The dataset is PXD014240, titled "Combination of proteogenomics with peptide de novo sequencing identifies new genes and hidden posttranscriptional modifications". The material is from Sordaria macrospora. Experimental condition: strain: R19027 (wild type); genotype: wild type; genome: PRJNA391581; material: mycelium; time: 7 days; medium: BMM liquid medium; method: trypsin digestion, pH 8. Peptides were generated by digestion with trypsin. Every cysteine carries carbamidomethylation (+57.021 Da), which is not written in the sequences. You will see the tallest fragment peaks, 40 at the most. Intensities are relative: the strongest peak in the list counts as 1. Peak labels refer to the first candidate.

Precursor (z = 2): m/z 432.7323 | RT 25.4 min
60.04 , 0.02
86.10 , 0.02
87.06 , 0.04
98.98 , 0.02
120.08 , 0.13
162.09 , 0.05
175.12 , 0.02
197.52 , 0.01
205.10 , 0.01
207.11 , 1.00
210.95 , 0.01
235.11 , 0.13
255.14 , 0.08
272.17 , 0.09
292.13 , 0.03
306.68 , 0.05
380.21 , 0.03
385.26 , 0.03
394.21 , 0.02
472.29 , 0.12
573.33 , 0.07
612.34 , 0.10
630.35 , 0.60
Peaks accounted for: 60.04 (a1), 86.10 (imm L/I), 120.08 (imm F), 175.12 (y1), 205.10 (FG internal), 207.11 (a2), 235.11 (b2), 255.14 (y2-NH3), 272.17 (y2), 292.13 (b3), 306.68 (y6-H2O^2+), 380.21 (y7-H2O^2+), 385.26 (y3), 472.29 (y4), 573.33 (y5), 612.34 (y6-H2O), 630.35 (y6)
Suggested sequence: SFGTSIPR, 0.99
Chemical formula: C38H61N11O12 | Calculated mass: 863.4501 Da | Mass error: -0.1 ppm | Intensity explained: 95% | Bond coverage: 6 of 7 | Protein: Amino acid transporter transmembrane domain-containing protein (SMACR_02631, A0A8S9A628) | Observed mass: 863.450 Da | Order not fixed by the main ion series: S1-F2